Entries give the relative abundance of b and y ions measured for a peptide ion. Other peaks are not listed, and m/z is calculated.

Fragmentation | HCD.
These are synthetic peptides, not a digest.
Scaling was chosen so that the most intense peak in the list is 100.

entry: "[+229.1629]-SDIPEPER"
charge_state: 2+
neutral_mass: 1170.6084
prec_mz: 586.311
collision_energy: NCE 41
masses: [175.119, 304.162, 317.202, 401.214, 432.229, 530.257, 545.313, 627.310, 642.366, 740.394, 771.409, 855.421, 997.504]
heights: [53, 1, 8, 58, 100, 2, 52, 23, 9, 55, 35, 4, 5]
label: ["y1+", "y2+", "b1+", "y3+", "b2+", "y4+", "b3+", "y5+", "b4+", "y6+", "b5+", "y7+", "b7+"]

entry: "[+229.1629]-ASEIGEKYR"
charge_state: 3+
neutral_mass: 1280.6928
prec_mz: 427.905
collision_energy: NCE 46
masses: [175.119, 301.207, 338.182, 388.239, 466.277, 517.282, 595.320, 630.366, 652.341, 687.387]
heights: [64, 54, 33, 100, 31, 85, 8, 6, 39, 5]
label: ["y1+", "b1+", "y2+", "b2+", "y3+", "b3+", "y4+", "b4+", "y5+", "b5+"]

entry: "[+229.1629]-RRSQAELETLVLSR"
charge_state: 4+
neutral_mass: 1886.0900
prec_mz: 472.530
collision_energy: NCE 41
masses: [175.119, 253.159, 262.151, 271.690, 276.838, 315.206, 319.852, 357.547, 375.235, 379.235, 386.271, 400.561, 414.754, 434.244, 465.785, 474.303, 479.275, 535.817, 542.372, 565.824, 587.388, 600.338, 629.854, 650.862, 688.435, 707.404, 957.543]
heights: [50, 2, 32, 2, 1, 2, 22, 4, 93, 6, 4, 4, 9, 2, 16, 87, 100, 24, 1, 1, 16, 70, 4, 15, 8, 3, 2]
label: ["y1+", "b4+++", "y2+", "b2++", "b5+++", "b3++", "b6+++", "b7+++", "y3+", "b4++", "b1+", "b8+++", "b5++", "b9+++", "y8++", "y4+", "b6++", "b7++", "b2+", "y10++", "y5+", "b8++", "y11++", "b9++", "y6+", "b10++", "b6+"]

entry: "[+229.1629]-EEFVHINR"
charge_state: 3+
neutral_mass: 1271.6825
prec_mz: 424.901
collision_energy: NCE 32
masses: [175.119, 270.156, 289.162, 319.690, 359.213, 393.224, 402.246, 436.229, 488.255, 539.305, 635.324, 638.373, 734.392, 785.442, 914.484]
heights: [18, 74, 30, 6, 17, 4, 92, 13, 90, 91, 100, 13, 53, 3, 3]
label: ["y1+", "y4++", "y2+", "y5++", "b1+", "y6++", "y3+", "b5++", "b2+", "y4+", "b3+", "y5+", "b4+", "y6+", "y7+"]

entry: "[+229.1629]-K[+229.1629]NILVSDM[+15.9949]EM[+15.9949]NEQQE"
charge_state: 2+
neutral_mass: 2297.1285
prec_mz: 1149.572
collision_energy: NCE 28
masses: [148.060, 276.119, 404.178, 587.428, 614.887, 647.263, 701.471, 752.926, 794.299, 814.555, 826.444, 883.465, 927.639, 947.986, 1012.016, 1026.708, 1070.376, 1076.045, 1113.740, 1228.767]
heights: [6, 21, 18, 23, 21, 8, 15, 11, 8, 27, 14, 12, 58, 40, 58, 100, 8, 30, 14, 60]
label: ["y1+", "y2+", "y3+", "b1+", "b7++", "y5+", "b2+", "b9++", "y6+", "b3+", "b10++", "b11++", "b4+", "b12++", "b13++", "b5+", "y8+", "b14++", "b6+", "b7+"]